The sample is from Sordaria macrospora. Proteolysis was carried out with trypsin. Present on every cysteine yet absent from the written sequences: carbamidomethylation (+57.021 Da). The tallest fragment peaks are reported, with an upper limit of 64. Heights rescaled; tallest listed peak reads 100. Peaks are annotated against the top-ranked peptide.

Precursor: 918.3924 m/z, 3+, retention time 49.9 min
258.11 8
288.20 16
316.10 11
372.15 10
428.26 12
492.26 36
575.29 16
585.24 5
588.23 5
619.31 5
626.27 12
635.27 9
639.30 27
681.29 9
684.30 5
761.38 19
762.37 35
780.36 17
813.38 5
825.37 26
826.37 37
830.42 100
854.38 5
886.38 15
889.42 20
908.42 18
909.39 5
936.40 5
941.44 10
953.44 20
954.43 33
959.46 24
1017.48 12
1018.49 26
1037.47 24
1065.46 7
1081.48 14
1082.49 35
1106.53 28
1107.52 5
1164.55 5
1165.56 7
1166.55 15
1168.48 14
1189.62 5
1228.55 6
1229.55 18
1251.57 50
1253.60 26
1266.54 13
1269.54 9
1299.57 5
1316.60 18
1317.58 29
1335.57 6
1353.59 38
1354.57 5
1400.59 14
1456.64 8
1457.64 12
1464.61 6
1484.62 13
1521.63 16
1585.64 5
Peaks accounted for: 619.31 y5, 830.42 y7 +PN, 959.46 y8 +E, 1106.53 y9 +F, 1266.54 y10 +C, 1353.59 y11 +S, 1484.62 y12 +M, 681.29 b7, 780.36 b8 +V, 908.42 b9 +Q, 1037.47 b10 +E, 1168.48 b11 +M, 1269.54 b12 +T, 635.27 b12 2+, 1400.59 b13 +M, 813.38 y7-NH3, 941.44 y8-H2O, 1335.57 y11-H2O, 762.37 b8-H2O, 626.27 b12-H2O 2+, 585.24 int PNNQM
Proposed peptide: AAHEANSVQEMTMSCFEPNNQMVK
Reliability: 90%
Alternative assignments: n/a
Modifications: only the fixed ones
Chemical formula: C112H177N33O40S4
Share of listed intensity explained: 38%
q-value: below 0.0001
From protein: Tubulin alpha chain (SMACR_08161, A0A8S8ZBB6)
Taxon: Sordaria macrospora
Precursor neutral mass: 2752.155 Da